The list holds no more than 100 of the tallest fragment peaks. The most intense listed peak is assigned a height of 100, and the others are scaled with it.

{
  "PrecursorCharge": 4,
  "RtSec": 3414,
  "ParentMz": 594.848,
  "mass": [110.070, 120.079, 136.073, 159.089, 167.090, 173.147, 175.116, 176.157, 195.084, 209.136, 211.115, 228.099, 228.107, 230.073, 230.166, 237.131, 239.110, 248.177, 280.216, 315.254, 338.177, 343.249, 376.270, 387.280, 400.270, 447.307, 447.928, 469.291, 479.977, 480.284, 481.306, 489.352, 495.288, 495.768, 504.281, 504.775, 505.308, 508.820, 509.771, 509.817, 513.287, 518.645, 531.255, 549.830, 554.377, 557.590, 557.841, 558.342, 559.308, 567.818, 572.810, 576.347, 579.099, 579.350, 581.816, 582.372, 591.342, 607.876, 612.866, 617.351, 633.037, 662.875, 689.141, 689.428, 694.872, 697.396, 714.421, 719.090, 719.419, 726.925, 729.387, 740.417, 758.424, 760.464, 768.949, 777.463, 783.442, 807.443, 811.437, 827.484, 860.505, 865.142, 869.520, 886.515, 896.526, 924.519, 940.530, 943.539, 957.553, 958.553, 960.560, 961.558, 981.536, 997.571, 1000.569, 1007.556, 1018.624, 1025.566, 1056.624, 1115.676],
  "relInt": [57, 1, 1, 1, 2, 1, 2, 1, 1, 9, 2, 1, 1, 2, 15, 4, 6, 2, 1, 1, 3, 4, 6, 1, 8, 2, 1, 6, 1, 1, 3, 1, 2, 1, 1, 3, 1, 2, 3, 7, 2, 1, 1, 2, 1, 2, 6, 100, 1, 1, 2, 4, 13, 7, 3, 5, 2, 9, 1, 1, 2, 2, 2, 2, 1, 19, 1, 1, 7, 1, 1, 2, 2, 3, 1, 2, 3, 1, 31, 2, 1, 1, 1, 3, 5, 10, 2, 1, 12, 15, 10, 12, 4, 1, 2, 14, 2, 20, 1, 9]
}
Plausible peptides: {"[+229.1629]-IGS[-18.0106]LDNITHVPGGGNK[+229.1629]K[+229.1629]": "fairly confident"}
Mods: a TMT 6/10/11-plex tag on the N-terminus, dehydration on S3, a TMT 6/10/11-plex tag on K16 and a TMT 6/10/11-plex tag on K17
Intensity explained: 68%
Bond coverage: 13 of 16
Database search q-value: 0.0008
Protein: Microtubule-associated protein tau (Mapt, P10637)
Residues: 646-662
Taxon: Mus musculus
Neutral mass: 2375.363 Da
Peak assignments: 558.342 y7++ | 110.070 immonium H | 811.437 b6 | 1025.566 b8 | 697.396 b5 | 230.166 intact tag | 1007.556 b8-H2O | 924.519 b7 | 607.876 y8++ | 1115.676 y7 | 209.136 internal-HV-CO | 400.270 b2 | 509.817 y6++ | 376.270 y1 | 239.110 internal-TH | 469.291 b3 | 896.526 a7 | 582.372 b4 | 237.131 internal-HV | 343.249 b1 | 481.306 y5++ | 783.442 a6 | 581.816 b9++ | 338.177 internal-THV | 549.830 y7-NH3++ | 740.417 internal-PGGGNK[+229.1629] | 211.115 internal-TH-CO | 572.810 b9-H2O++ | 1018.624 y6 | 230.073 internal-DN | 997.571 a8 | 726.925 y10++ | 554.377 a4 | 315.254 a1

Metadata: Sample origin: Mus musculus. Sample details: run type: fraction series; material: striatum; mixed conditions: vehicle + L-dopa and sitagliptin + L-dopa; fraction: fraction 09. Proteins were subjected to digestion with trypsin. Precursors were fragmented using HCD; instrument: Orbitrap Exploris 240.